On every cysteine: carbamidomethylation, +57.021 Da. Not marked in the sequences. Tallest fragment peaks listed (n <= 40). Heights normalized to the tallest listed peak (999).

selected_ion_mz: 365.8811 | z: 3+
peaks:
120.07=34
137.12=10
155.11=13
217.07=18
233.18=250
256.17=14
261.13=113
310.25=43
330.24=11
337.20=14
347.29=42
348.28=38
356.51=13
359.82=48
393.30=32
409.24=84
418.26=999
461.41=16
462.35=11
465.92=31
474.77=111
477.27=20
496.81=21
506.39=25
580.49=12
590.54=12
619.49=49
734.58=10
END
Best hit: FITDLIHTK[Label:13C(6)15N(2)], 0.99
Monoisotopic mass: 1094.6215 Da
Matched intensity: 84%
Bond coverage: 5 of 8
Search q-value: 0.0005
Protein: 2-dehydropantoate 2-reductase (apbA, A0A0H3KAD7)
Organism: Staphylococcus aureus
Neutral mass: 1094.621 Da
Annotation: {"a2": 233.18, "b2": 261.13, "y5^2": 310.25, "y3": 393.30, "y7-18^2": 409.24, "y7^2": 418.26, "y8-18^2": 465.92, "y8^2": 474.77, "b4": 477.27, "y4": 506.39, "y5": 619.49}

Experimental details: Sample source (organism): Staphylococcus aureus subsp. aureus str. Newman. The sample: strain: Newman; material: cells; medium: chemically defined medium without methionine; treatment: methionine addition after methionine deprivation; dose: 10 mM methionine. Proteins were digested with trypsin. Fragment tolerance: 0.5 m/z.